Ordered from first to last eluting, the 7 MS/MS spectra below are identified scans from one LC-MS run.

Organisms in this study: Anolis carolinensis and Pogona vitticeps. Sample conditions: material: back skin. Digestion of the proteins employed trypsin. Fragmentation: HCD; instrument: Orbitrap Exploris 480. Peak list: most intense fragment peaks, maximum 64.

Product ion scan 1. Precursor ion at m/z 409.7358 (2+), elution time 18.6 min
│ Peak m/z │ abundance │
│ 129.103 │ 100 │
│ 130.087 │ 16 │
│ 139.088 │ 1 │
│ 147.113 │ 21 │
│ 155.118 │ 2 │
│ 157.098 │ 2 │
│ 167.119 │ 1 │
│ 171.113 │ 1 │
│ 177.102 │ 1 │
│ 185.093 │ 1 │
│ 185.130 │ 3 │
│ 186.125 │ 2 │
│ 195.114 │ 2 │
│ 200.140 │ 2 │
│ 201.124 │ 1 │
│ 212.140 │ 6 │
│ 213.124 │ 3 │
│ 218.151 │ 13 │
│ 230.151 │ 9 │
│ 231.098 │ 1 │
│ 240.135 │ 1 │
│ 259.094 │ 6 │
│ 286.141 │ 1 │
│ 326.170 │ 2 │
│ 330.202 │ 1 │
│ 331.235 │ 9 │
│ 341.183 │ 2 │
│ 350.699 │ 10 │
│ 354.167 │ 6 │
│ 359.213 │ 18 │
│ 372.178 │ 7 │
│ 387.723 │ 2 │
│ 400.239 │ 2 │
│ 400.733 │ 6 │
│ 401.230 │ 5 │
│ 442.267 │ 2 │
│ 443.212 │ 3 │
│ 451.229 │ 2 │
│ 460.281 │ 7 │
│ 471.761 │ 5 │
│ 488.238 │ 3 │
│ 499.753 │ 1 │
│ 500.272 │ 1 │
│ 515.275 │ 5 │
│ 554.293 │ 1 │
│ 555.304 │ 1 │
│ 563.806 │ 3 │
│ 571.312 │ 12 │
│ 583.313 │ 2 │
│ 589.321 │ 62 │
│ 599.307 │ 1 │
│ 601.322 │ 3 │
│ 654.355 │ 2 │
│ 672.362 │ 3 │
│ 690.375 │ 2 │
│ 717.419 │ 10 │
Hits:
1) TKEELAK: 99%
Chemical formula: C35H63N9O13 | Theoretical neutral mass: 817.4545 Da | Precursor error: +3.1 ppm | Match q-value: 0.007
Peak labels: y_1 = 147.113, y_2 = 218.151, y_3 = 331.235, y_4 = 460.281, y_5 = 589.321, y_6 = 717.419, y_6²⁺ = 359.213, b_2 = 230.151, b_4 = 488.238, b_5 = 601.322, b_6 = 672.362, y_1-H2O = 129.103, y_1-NH3 = 130.087, y_2-H2O = 200.140, y_2-NH3 = 201.124, y_4-H2O = 442.267, y_5-H2O = 571.312, y_6-NH3²⁺ = 350.699, b_2-H2O = 212.140, b_2-NH3 = 213.124, b_3-H2O = 341.183, b_5-H2O = 583.313, b_6-H2O = 654.355, p-H2O²⁺ = 400.733, internal LA = 185.130, internal EE-CO = 231.098, internal EE = 259.094, internal EEL-H2O = 354.167, internal EEL = 372.178, internal KEEL = 500.272

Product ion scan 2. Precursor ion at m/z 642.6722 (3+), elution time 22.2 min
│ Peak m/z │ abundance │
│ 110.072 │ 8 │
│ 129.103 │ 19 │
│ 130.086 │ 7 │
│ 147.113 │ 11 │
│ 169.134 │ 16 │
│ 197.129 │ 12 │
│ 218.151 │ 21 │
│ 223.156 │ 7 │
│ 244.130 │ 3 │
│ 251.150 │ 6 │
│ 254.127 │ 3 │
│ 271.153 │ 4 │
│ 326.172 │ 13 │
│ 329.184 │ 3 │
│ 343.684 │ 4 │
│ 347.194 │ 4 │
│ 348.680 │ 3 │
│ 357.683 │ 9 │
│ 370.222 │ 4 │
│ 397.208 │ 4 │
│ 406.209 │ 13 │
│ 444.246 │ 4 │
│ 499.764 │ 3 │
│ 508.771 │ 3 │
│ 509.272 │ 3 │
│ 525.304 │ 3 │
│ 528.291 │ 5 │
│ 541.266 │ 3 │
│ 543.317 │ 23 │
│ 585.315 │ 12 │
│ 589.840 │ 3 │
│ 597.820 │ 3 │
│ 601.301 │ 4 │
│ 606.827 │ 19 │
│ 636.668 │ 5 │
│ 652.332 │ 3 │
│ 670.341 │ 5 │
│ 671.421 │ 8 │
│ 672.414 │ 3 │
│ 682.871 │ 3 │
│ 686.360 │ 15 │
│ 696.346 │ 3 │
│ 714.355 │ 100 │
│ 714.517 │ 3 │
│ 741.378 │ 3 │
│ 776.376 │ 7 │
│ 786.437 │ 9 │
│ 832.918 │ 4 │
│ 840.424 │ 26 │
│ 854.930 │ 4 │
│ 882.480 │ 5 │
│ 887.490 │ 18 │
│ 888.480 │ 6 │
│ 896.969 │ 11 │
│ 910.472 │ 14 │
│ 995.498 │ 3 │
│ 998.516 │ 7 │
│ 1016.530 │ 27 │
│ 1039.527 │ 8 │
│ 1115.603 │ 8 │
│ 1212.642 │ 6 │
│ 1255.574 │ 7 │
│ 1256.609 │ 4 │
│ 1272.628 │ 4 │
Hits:
1) NRVGTGEPVETDKPVEAK: 99%
Chemical formula: C81H136N24O30 | Theoretical neutral mass: 1924.9854 Da | Precursor error: +4.9 ppm | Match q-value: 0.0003 | Source protein: Titin (TTN, A0ABM5EUM0)
Peak labels: y_1 = 147.113, y_2 = 218.151, y_3 = 347.194, y_5 = 543.317, y_6 = 671.421, y_7 = 786.437, y_8 = 887.490, y_8²⁺ = 444.246, y_9 = 1016.530, y_9²⁺ = 508.771, y_10 = 1115.603, y_11 = 1212.642, y_11²⁺ = 606.827, b_2 = 271.153, b_3 = 370.222, b_5 = 528.291, b_6 = 585.315, b_7 = 714.355, b_7²⁺ = 357.683, b_8²⁺ = 406.209, b_9 = 910.472, b_10 = 1039.527, b_12 = 1255.574, b_16²⁺ = 854.930, y_1-H2O = 129.103, y_1-NH3 = 130.086, y_3-H2O = 329.184, y_5-H2O = 525.304, y_9-H2O = 998.516, y_9-H2O²⁺ = 499.764, y_11-H2O²⁺ = 597.820, y_14-H2O²⁺ = 741.378, b_2-NH3 = 254.127, b_7-H2O = 696.346, b_7-H2O²⁺ = 348.680, b_8-H2O²⁺ = 397.208, a_7 = 686.360, a_9 = 882.480, p-H2O³⁺ = 636.668, internal PV-CO = 169.134, internal PV = 197.129, internal DK = 244.130, internal EPV = 326.172, internal PVETDK = 670.341, y_9²⁺ isotope = 509.272

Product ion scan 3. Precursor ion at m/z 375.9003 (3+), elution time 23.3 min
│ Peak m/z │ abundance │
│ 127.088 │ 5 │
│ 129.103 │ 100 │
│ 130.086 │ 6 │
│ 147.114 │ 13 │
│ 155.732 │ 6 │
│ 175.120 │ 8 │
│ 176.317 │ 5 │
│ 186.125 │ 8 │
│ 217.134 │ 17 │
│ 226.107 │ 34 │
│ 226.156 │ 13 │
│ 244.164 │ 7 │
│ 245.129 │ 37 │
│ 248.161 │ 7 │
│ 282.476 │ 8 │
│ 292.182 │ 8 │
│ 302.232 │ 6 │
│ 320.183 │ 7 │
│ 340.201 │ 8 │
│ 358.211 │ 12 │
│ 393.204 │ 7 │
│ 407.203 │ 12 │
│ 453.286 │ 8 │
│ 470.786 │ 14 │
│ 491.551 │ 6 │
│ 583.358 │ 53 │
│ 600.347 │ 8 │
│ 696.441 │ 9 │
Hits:
1) GKPFIPKNPK: 99%
Chemical formula: C54H88N14O12 | Theoretical neutral mass: 1124.6706 Da | Precursor error: +7.5 ppm | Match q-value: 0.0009 | Source protein: Tropomodulin-4 (TMOD4, A0ABM5F3J0)
Peak labels: y_1 = 147.114, y_2 = 244.164, y_3 = 358.211, y_5 = 583.358, y_5²⁺ = 292.182, y_6 = 696.441, y_8²⁺ = 470.786, b_2 = 186.125, y_1-H2O = 129.103, y_1-NH3 = 130.086, y_2-H2O = 226.156, y_3-H2O = 340.201, internal IPKN = 453.286

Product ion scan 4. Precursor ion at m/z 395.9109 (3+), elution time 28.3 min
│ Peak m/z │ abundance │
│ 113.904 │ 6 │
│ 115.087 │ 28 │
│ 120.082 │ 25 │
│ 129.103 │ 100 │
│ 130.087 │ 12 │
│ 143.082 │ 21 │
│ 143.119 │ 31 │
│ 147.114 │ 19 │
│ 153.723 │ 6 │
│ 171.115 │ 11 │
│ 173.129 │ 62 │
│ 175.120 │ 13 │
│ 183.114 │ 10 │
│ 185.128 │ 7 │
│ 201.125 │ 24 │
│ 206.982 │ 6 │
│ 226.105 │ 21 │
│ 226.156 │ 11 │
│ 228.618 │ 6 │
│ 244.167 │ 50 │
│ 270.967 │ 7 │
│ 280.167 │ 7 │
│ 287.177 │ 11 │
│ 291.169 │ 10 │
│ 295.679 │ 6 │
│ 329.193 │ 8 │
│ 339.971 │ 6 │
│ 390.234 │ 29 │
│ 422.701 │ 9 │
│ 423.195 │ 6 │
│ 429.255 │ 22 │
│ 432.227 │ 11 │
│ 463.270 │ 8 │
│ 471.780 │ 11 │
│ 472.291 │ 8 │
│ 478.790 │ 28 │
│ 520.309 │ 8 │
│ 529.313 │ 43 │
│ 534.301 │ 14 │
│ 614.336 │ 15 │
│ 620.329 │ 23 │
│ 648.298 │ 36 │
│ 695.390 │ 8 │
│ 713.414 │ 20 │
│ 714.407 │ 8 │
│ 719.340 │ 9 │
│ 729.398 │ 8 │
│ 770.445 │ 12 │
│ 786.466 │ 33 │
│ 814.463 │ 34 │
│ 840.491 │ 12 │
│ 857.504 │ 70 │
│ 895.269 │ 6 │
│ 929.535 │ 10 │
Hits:
1) KTVAWRVTPK: 99%
Chemical formula: C55H92N16O13 | Theoretical neutral mass: 1184.7030 Da | Precursor error: +6.6 ppm | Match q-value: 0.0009
Peak labels: y_1 = 147.114, y_2 = 244.167, y_6 = 786.466, y_7 = 857.504, y_7²⁺ = 429.255, y_8²⁺ = 478.790, y_9²⁺ = 529.313, b_8²⁺ = 471.780, b_9²⁺ = 520.309, y_1-H2O = 129.103, y_1-NH3 = 130.087, y_2-H2O = 226.156, b_8-NH3²⁺ = 463.270, p-NH3³⁺ = 390.234

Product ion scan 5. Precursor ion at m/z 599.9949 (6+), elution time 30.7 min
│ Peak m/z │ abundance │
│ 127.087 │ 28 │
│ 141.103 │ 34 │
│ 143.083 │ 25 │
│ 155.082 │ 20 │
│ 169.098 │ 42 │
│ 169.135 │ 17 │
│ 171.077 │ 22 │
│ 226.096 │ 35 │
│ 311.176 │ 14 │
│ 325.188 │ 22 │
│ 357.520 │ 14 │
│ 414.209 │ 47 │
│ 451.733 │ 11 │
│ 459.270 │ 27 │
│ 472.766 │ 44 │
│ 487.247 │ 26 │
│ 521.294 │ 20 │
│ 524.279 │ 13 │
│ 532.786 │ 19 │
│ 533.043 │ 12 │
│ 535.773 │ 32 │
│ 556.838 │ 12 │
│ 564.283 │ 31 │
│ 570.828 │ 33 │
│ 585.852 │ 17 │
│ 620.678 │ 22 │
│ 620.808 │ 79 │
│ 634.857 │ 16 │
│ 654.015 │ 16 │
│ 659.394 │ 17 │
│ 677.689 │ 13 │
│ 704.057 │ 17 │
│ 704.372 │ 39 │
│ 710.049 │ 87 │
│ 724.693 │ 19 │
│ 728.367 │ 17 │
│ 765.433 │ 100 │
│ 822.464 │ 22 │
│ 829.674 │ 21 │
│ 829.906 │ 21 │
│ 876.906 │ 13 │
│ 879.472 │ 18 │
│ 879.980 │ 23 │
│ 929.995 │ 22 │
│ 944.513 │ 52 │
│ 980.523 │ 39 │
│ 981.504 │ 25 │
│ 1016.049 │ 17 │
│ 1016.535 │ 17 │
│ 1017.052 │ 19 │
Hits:
1) APAAPKPDPVPVQQAPATTNNPDEVKNPPKRPPR: 90%
Chemical formula: C158H256N48O48 | Theoretical neutral mass: 3593.9067 Da | Precursor error: +5.3 ppm | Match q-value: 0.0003 | Source protein: PDZ and LIM domain protein 5 isoform X13 (PDLIM5, A0ABM5GKA0)
Peak labels: y_11²⁺ = 659.394, y_13²⁺ = 765.433, y_14²⁺ = 822.464, y_15²⁺ = 879.472, y_16²⁺ = 929.995, y_17²⁺ = 980.523, y_17³⁺ = 654.015, y_18²⁺ = 1016.049, y_18³⁺ = 677.689, y_19³⁺ = 710.049, b_2 = 169.098, b_4 = 311.176, b_10 = 944.513, b_10²⁺ = 472.766, b_11²⁺ = 521.294, b_12²⁺ = 570.828, b_13²⁺ = 634.857, b_29³⁺ = 981.504, a_2 = 141.103, internal AA = 143.083, internal PVQ = 325.188, y_15²⁺ isotope = 879.980

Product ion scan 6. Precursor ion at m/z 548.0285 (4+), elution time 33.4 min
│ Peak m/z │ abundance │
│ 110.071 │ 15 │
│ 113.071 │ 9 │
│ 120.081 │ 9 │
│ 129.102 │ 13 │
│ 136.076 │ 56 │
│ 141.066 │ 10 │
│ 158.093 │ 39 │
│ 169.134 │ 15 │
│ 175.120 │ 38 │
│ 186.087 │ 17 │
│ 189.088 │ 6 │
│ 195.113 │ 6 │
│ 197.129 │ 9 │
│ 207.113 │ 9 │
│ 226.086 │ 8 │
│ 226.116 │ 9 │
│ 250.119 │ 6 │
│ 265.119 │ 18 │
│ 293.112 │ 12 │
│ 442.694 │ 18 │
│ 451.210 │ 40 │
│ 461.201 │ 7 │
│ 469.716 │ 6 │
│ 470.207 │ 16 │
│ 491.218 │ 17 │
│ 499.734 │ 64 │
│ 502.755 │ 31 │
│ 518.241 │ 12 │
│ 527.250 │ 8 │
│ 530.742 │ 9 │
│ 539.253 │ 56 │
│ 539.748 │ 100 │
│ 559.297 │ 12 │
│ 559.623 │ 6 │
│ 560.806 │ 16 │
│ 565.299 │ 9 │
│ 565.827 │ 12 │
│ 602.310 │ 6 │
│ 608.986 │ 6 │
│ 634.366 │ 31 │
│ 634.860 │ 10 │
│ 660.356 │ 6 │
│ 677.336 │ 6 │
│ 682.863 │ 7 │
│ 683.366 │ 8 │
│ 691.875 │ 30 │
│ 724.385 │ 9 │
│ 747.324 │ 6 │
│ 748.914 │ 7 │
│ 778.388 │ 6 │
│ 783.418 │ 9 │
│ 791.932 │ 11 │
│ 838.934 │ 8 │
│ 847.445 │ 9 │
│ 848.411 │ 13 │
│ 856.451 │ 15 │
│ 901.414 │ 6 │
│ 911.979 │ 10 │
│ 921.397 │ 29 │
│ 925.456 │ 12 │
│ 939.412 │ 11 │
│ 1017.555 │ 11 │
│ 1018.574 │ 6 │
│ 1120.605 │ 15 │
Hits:
1) NAYEESLDHLETLKRENK: 90%
Chemical formula: C93H149N27O34 | Theoretical neutral mass: 2188.0760 Da | Precursor error: +4.0 ppm | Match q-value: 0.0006
Peak labels: y_8 = 1017.555, y_9²⁺ = 565.827, y_10²⁺ = 634.366, y_11²⁺ = 691.875, y_13²⁺ = 791.932, y_14²⁺ = 856.451, b_2 = 186.087, y_1-H2O = 129.102, y_11-H2O²⁺ = 682.863, y_11-NH3²⁺ = 683.366, y_13-NH3²⁺ = 783.418, y_14-H2O²⁺ = 847.445, y_15-H2O²⁺ = 911.979, a_2 = 158.093, immonium H = 110.071, immonium Y = 136.076

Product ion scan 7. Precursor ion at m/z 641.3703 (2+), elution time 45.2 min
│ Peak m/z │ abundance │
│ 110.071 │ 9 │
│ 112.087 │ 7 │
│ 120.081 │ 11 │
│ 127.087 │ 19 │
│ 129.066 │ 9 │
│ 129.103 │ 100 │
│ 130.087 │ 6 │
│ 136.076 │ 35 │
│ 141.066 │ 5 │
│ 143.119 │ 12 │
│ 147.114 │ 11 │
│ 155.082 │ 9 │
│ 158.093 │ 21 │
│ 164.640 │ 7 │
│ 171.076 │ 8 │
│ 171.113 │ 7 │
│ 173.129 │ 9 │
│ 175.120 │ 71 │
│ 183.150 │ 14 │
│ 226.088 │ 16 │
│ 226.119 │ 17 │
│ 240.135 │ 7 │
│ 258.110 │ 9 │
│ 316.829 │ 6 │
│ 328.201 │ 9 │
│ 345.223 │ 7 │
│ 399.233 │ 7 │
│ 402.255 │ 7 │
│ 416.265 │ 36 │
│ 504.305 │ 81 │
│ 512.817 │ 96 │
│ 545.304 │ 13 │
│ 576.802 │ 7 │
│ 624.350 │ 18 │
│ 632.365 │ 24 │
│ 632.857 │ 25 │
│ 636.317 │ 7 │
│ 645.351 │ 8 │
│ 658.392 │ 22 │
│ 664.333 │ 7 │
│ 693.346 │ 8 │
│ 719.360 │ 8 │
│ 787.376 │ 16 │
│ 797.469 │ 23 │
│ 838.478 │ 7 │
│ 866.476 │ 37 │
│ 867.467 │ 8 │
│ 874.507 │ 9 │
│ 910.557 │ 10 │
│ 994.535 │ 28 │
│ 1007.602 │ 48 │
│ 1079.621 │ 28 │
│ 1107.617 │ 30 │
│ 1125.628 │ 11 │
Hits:
1) AGEPIRIEAGLR: 99%
Chemical formula: C55H96N18O17 | Theoretical neutral mass: 1280.7201 Da | Precursor error: +4.6 ppm | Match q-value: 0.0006 | Source protein: Titin (TTN, A0ABM5EUM0)
Peak labels: y_1 = 175.120, y_3 = 345.223, y_4 = 416.265, y_5 = 545.304, y_6 = 658.392, y_9²⁺ = 512.817, b_2 = 129.066, b_3 = 258.110, b_6 = 624.350, b_8 = 866.476, b_10 = 994.535, b_11 = 1107.617, y_1-NH3 = 158.093, y_3-NH3 = 328.201, y_4-NH3 = 399.233, y_7-NH3 = 797.469, y_8-NH3 = 910.557, y_9-NH3 = 1007.602, y_9-NH3²⁺ = 504.305, a_8 = 838.478, a_11 = 1079.621, p-H2O²⁺ = 632.365, p-NH3²⁺ = 632.857, internal GL-CO = 143.119, internal GL = 171.113, immonium R-NH3 = 112.087